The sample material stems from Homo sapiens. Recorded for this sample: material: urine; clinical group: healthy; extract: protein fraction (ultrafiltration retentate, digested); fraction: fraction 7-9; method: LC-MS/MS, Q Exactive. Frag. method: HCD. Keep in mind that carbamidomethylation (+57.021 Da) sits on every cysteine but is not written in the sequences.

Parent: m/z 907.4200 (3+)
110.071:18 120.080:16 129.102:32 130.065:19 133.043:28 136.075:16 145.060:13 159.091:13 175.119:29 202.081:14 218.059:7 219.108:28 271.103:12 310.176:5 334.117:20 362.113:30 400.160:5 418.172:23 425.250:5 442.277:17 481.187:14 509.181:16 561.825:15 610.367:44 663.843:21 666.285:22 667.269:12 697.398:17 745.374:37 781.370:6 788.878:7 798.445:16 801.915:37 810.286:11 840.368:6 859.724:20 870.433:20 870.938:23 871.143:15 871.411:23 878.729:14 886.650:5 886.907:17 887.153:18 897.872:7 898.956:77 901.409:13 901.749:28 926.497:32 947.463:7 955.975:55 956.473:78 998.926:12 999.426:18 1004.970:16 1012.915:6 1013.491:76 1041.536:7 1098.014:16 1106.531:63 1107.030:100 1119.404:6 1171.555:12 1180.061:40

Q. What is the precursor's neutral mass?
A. Computed: 2719.238 Da. Method: (m/z − 1.00728) × 3.

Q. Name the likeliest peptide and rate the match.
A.
* SGGCFWDNGHLYREDQTSPAPGLR (90%)

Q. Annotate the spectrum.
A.
H immonium	110.071
F immonium	120.080
C(cam) immonium	133.043
Y immonium	136.075
b2	145.060
W immonium	159.091
y1	175.119
b3	202.081
int. GC	218.059
a4	334.117
b4	362.113
y4-NH3	425.250
y4	442.277
a5	481.187
b5	509.181
y6	610.367
y12++	663.843
y7	697.398
y13++	745.374
y8	798.445
y14++	801.915
b7	810.286
b15++	897.872
y16++	898.956
precursor-H2O+++	901.409
precursor-H2O+++ iso1	901.749
y9	926.497
y17-NH3++	947.463
y17++	955.975
y17++ iso1	956.473
y18-NH3++	1004.970
y18++	1013.491
y10	1041.536
y19-NH3++	1098.014
y19++	1106.531
y19++ iso1	1107.030
y20-NH3++	1171.555
y20++	1180.061

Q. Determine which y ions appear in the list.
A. y1, y4, y6, y7, y8, y9, y10, y12, y13, y14, y16, y17, y18, y19 and y20.